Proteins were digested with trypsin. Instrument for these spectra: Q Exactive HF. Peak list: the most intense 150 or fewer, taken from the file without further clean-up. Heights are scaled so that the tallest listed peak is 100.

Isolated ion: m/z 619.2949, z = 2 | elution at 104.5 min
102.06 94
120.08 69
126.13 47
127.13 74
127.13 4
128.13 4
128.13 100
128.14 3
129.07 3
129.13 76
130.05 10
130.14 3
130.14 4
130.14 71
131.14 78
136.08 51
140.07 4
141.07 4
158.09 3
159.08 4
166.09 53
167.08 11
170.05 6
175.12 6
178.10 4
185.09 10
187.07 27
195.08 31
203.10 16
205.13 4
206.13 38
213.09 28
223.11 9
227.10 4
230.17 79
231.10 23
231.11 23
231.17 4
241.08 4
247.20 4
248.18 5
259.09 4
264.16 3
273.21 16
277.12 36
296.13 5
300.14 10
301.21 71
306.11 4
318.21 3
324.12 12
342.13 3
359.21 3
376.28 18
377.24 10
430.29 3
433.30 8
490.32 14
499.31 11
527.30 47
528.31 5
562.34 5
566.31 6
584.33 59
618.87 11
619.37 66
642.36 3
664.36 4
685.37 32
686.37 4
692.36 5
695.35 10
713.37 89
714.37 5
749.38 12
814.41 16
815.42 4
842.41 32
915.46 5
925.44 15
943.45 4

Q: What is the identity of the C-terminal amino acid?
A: F, phenylalanine.

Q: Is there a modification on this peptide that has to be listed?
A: Yes. Modification(s): a TMT 6/10/11-plex tag on the N-terminus.

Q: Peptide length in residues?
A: It contains 9 residues.

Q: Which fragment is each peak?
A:
ion	m/z
y1 +F	166.09
b1 +[TMT6plex]-A	301.21
b3 +PE	527.30
b4 +G	584.33
b5 +E	713.37
b6 +E	842.41
b7 +T	943.45
y2-H2O	277.12
b4-H2O	566.31
b5-H2O	695.35
b7-H2O	925.44
a1	273.21
a3	499.31
a5	685.37
a6	814.41
a7	915.46
internal EG-CO	159.08
internal EG	187.07
internal ET-CO	203.10
internal ET-H2O	213.09
internal PE	227.10
internal ET	231.10
internal EE-H2O	241.08
internal EE	259.09
immonium E	102.06
immonium F	120.08
tag ion	230.17
reporter ion	126.13
reporter ion	127.13
reporter ion	127.13
reporter ion	128.13
reporter ion	128.13
reporter ion	128.14
reporter ion	129.13
reporter ion	130.14
reporter ion	130.14
reporter ion	130.14
reporter ion	131.14
tag ion M+1	231.17
b3 M+1	528.31
a5 M+1	686.37
b5 M+1	714.37
a6 M+1	815.42

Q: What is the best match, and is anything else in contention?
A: [TMT6plex]-APEGEETEF
Probability: 0.99

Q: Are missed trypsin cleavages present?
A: There are none.

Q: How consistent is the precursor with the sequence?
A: We calculate m/z 619.2929, so the error is +3.2 ppm.